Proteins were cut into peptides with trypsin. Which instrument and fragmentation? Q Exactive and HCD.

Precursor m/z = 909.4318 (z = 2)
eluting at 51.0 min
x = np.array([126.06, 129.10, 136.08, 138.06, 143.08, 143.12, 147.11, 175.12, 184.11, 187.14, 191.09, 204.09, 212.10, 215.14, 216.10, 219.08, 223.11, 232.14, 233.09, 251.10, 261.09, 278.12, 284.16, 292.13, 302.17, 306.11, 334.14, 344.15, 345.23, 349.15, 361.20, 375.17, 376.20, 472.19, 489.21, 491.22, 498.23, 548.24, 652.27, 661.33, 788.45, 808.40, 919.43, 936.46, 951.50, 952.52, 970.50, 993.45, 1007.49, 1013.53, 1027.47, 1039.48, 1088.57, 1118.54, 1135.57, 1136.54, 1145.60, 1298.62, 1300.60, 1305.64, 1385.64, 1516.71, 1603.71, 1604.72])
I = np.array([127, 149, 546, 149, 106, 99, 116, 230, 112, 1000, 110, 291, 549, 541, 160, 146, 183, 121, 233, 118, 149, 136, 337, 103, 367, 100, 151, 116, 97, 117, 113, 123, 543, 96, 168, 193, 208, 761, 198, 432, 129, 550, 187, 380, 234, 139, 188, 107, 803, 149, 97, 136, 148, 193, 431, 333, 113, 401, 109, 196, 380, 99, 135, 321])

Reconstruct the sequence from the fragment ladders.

The precursor is at m/z 909.4318, its charge is 2+, and its neutral mass is 1816.849 Da.

From a start of water plus a proton (19.018), the y ions read from the C-terminal end:
y1 175.12: +156.10 = R
y3 376.20: +201.08 = possibly N + S (order not shown)
y4 491.22: +115.02 = D
y5 548.24: +57.02 = G
y6 661.33: +113.09 = L/I
y7 808.40: +147.07 = F
y8 936.46: +128.06 = Q
y9 1007.49: +71.03 = A
y10 1135.57: +128.08 = Q
y11 1298.62: +163.05 = Y
y12 1385.64: +87.02 = S
y14 1603.71: +218.07 = possibly A + M(+15.99), or M + S (order not shown)
Between the last y ion and the whole peptide (MH+): 214.15 = possibly L/I + T (order not shown)

b ions read from the N-terminal end; the starting point is a proton (1.007):
b2 215.14: +214.13 = possibly L/I + T (order not shown)
b3 302.17: +87.03 = S

Joining the ladders at b 302.17 and y 1385.64: 131.05 = M

Putting the steps together: <214.13>SMSYQAQFLGD<201.08>R. This is not a full sequence. Leu and Ile weigh the same, so both are written L.

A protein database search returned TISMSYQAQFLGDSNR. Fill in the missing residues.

- TI: calculated 214.132, observed 214.13
- SN: calculated 201.075, observed 201.08
Peptide mass: 1816.841 Da (calculated).

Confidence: very strong
Peak identities:
m/z 187.14: a2
m/z 1007.49: y9
m/z 548.24: y5
m/z 808.40: y7
m/z 136.08: Y immonium
m/z 376.20: y3
m/z 215.14: b2
m/z 661.33: y6
m/z 1135.57: y10
m/z 1298.62: y11
m/z 936.46: y8
m/z 1385.64: y12
m/z 302.17: b3
m/z 284.16: b3-H2O
m/z 233.09: internal SY-H2O
m/z 175.12: y1
m/z 1118.54: y10-NH3
m/z 491.22: y4
m/z 919.43: y8-NH3
m/z 223.11: internal SY-CO
m/z 219.08: internal SM
m/z 1603.71: y14
m/z 251.10: internal SY
m/z 191.09: internal SM-CO
m/z 993.45: b9-NH3
m/z 292.13: internal YQ
m/z 306.11: internal SMS
m/z 1516.71: y13